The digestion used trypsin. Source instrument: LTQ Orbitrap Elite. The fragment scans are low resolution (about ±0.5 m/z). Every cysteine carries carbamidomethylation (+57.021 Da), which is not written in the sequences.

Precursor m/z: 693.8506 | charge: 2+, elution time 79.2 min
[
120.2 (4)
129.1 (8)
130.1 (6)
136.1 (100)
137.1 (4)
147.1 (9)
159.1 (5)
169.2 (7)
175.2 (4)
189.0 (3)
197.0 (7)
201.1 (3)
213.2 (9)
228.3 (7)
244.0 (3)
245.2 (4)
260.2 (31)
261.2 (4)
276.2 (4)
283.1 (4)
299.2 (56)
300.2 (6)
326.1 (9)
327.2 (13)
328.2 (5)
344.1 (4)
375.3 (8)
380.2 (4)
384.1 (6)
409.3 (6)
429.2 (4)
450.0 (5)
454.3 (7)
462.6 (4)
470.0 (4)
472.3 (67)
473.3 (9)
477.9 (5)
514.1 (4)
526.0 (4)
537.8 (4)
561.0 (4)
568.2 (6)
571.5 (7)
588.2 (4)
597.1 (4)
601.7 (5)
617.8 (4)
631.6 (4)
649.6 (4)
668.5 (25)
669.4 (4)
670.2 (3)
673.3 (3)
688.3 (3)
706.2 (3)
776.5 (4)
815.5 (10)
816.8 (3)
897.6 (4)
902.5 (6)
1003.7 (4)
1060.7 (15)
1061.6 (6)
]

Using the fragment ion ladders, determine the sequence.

Charge 2+ and m/z 693.8506 put the neutral mass of the precursor at 1385.687 Da.

The y series goes from the C-terminus, and its starting value is water plus a proton (19.018):
y1 147.1: +128.1 = K/Q
y2 260.2: +113.1 = L/I
y3 375.3: +115.1 = D
y4 472.3: +97.0 = P
y5 571.5: +99.2 = V
y6 668.5: +97.0 = P
y7 815.5: +147.0 = F
y8 902.5: +87.0 = S
y9 1003.7: +101.2 = T
y10 1060.7: +57.0 = G
What remains between the final y ion and the whole peptide (MH+)? 326.0 = maybe Y + Y

b ions, from the N-terminus, starting at a proton (1.007):
b2 327.2: +326.2 = maybe Y + Y
b3 384.1: +56.9 = G

These steps get as far as <gap 326.2>GTSFPVPDL(K/Q), leaving the gaps open. Mass does not tell L from I, so L stands for either.

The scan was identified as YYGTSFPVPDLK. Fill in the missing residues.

326.2 Da is YY, whose residues add up to 326.127.
The peptide's calculated mass is 1385.687 Da.

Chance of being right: 99%
Marked peaks: 120.2 is imm F | 129.1 is y1-H2O | 147.1 is y1 | 260.2 is y2 | 299.2 is a2 | 327.2 is b2 | 375.3 is y3 | 384.1 is b3 | 454.3 is y4-H2O | 472.3 is y4 | 473.3 is y4 13C | 571.5 is y5 | 668.5 is y6 | 669.4 is y6 13C | 815.5 is y7 | 902.5 is y8 | 1003.7 is y9 | 1060.7 is y10 | 1061.6 is y10 13C